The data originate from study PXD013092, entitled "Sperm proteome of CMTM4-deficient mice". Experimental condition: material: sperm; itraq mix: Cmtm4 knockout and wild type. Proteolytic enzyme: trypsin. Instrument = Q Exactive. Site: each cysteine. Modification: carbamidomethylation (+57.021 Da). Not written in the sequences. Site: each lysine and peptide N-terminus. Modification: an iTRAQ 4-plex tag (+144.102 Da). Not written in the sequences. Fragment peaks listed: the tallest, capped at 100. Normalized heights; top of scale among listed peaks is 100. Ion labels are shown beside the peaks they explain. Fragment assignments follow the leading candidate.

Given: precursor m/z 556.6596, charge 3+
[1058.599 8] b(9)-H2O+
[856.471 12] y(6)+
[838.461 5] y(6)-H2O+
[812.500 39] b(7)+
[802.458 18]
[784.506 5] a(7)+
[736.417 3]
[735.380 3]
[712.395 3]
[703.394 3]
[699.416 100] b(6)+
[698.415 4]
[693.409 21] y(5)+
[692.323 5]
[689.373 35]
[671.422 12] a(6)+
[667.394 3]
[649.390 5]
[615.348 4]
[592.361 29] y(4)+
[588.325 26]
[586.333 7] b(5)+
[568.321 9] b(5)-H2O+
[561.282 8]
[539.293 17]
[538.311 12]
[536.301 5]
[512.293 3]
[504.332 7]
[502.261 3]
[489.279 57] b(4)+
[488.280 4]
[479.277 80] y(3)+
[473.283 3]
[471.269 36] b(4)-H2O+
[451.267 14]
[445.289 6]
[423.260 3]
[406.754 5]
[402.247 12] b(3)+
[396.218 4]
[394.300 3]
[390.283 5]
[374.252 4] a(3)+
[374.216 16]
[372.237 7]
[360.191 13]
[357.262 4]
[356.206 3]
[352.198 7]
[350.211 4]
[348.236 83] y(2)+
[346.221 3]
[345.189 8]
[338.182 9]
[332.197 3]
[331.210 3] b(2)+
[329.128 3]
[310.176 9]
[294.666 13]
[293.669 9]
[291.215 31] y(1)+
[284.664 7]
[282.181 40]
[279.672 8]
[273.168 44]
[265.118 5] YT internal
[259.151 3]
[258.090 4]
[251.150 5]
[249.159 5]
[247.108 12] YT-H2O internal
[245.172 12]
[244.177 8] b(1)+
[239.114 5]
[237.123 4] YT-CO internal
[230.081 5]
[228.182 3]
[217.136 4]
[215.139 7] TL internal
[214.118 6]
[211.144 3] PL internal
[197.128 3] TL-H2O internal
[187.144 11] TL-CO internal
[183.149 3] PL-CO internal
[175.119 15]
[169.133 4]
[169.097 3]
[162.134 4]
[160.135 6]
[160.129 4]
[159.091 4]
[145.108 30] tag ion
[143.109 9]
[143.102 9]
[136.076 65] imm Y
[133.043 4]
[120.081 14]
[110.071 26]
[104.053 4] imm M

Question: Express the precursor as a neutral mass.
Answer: The calculation (m/z − 1.00728) × 3 returns 1666.957 Da.

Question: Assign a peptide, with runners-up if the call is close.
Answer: VSASPLLYTLMGK, probability 99%

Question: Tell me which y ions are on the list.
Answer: y1, y2, y3, y4, y5 and y6.